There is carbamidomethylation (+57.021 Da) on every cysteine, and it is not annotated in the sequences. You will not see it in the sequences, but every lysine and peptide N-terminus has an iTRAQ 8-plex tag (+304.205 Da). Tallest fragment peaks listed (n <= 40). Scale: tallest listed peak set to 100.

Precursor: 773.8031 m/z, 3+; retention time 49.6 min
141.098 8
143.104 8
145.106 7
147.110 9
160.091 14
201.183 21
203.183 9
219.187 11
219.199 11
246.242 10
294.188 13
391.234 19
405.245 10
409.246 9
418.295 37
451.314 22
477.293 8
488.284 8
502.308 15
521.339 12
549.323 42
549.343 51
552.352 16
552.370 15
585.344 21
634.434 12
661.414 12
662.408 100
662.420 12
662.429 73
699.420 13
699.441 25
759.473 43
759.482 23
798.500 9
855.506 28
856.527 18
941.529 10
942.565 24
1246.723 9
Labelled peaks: 451.314 [y(1) +K] | 552.370 [y(2) +T] | 699.441 [y(3) +F] | 798.500 [y(4) +V] | 942.565 [y(6) +SG] | 418.295 [b(1) +L] | 549.343 [b(2) +M] | 662.420 [b(3) +L] | 759.473 [b(4) +P] | 856.527 [b(5) +P] | 391.234 [y(4)-NH3^2+] | 521.339 [a(2)] | 634.434 [a(3)] | 409.246 [PPLT internal]
Interpretation: LMLPPPPLTISGVFTK
Assignment confidence: high, 99%
Molecular formula: C96[13C]14H183N23[15N]2O26S | Protein: DNA ligase 1 (Lig1, P37913) | Measured neutral mass: 2318.387 Da

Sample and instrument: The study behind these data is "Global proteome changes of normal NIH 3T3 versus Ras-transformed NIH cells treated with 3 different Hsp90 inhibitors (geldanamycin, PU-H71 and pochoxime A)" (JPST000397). Origin (species): Mus musculus. Conditions of this sample: material: cultured fibroblast cells; time: 24 h treatment; medium: DMEM with 10% fetal bovine serum; mixed in run: normal NIH-3T3 and Ras-transformed NIH-3T3 cells treated with vehicle (DMSO), geldanamycin, PU-H71 or pochoxime A. Digestion protease: trypsin. Data acquired on TripleTOF 5600.